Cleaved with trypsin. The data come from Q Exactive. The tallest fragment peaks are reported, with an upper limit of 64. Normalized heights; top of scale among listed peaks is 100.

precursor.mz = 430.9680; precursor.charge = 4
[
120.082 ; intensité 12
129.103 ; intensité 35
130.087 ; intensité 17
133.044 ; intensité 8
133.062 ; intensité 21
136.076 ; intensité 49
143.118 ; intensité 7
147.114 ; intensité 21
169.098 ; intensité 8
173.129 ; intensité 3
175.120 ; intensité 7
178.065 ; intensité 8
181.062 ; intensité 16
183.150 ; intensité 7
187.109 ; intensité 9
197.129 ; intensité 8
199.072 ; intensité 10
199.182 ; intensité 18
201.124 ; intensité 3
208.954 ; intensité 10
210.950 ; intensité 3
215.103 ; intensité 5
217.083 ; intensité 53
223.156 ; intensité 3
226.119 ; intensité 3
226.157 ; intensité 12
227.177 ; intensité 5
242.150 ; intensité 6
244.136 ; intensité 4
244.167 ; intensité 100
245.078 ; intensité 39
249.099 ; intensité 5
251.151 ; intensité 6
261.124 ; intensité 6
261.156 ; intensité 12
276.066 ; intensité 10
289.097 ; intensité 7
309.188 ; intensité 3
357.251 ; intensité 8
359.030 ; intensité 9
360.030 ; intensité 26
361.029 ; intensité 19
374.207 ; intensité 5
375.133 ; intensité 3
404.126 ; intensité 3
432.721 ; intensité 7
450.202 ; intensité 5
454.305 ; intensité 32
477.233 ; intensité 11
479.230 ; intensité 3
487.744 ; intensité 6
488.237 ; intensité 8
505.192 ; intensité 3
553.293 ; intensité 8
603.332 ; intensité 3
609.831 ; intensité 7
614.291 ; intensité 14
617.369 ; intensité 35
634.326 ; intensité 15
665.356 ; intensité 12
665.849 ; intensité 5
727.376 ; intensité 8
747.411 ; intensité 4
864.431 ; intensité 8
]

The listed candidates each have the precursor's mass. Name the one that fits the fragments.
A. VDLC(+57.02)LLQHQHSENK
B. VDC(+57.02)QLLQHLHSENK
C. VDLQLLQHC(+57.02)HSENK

It's B: VDC(+57.02)QLLQHLHSENK.

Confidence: very strong, 99%
Assignments:
129.103	y1-H2O+
130.087	y1-NH3+
133.044	imm(C(cam))
147.114	y1+
187.109	a2+
215.103	b2+
261.156	y2+
375.133	b3+
432.721	y7++
477.233	y4+
487.744	y8-H2O++
488.237	y8-NH3++
553.293	y9++
609.831	y10++
614.291	y5+
665.356	y11-NH3++
727.376	y6+
864.431	y7+